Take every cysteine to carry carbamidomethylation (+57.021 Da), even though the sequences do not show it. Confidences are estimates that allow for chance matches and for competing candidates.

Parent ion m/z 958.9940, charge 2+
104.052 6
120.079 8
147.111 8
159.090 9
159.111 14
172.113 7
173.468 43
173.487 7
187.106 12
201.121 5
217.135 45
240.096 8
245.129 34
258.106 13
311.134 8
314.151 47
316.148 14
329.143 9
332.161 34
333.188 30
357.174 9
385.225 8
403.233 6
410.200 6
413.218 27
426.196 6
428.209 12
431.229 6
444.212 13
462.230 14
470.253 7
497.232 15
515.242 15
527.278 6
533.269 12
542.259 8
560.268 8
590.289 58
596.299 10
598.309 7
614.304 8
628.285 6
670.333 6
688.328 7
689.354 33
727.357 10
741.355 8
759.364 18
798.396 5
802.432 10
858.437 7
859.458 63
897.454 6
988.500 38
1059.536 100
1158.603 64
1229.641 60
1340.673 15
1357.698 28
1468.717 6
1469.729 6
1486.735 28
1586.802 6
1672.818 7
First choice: MLSVEQAVAEGLVGAEWK (99%)
PTMs: none; Formula: C85H137N21O27S; Error: +1.1 ppm; Explained intensity: 82%; Bond coverage: 16 of 17; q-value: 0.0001
Assigned peaks:
| m/z | ion |
|---|---|
| 104.052 | immonium M |
| 147.111 | y1 |
| 159.090 | immonium W |
| 159.111 | SV-CO internal |
| 187.106 | SV internal |
| 201.121 | LS internal |
| 217.135 | a2 |
| 240.096 | EQ-H2O internal |
| 245.129 | b2 |
| 258.106 | EQ internal |
| 311.134 | EQA-H2O internal |
| 314.151 | b3-H2O |
| 316.148 | SVE internal |
| 329.143 | EQA internal |
| 332.161 | b3 |
| 333.188 | y2 |
| 357.174 | VEQ internal |
| 403.233 | a4 |
| 413.218 | b4-H2O |
| 428.209 | VEQA internal |
| 431.229 | b4 |
| 462.230 | y3 |
| 533.269 | y4 |
| 542.259 | b5-H2O |
| 560.268 | b5 |
| 590.289 | y5 |
| 688.328 | b6 |
| 689.354 | y6 |
| 741.355 | b7-H2O |
| 759.364 | b7 |
| 802.432 | y7 |
| 858.437 | b8 |
| 859.458 | y8 |
| 988.500 | y9 |
| 1059.536 | y10 |
| 1158.603 | y11 |
| 1229.641 | y12 |
| 1340.673 | y13-NH3 |
| 1357.698 | y13 |
| 1468.717 | y14-H2O |
| 1469.729 | y14-H2O isotope |
| 1486.735 | y14 |

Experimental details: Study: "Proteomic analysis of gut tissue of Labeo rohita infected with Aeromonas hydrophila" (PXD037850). Source species: Labeo rohita. Conditions of this sample: material: intestine tissue; treatment: vehicle (PBS injection); time: 48 hours post infection. The proteins had been digested by trypsin. Acquired on Orbitrap Fusion with HCD.